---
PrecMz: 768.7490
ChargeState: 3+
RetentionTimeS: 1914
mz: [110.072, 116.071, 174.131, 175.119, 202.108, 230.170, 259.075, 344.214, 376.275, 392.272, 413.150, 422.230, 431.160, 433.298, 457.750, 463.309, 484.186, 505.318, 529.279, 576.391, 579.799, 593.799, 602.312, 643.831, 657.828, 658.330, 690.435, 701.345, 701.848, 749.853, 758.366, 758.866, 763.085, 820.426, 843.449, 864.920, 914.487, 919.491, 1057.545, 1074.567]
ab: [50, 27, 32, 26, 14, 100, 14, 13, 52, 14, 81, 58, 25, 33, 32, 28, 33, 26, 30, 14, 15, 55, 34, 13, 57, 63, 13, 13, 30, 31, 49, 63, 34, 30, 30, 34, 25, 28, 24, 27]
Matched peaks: none made
Putative peptide: unidentified
Measured neutral mass: 2303.225 Da

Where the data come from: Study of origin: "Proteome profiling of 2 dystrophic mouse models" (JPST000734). Source organism: Mus musculus. Proteolysis was carried out with trypsin. Setup: Q Exactive, HCD.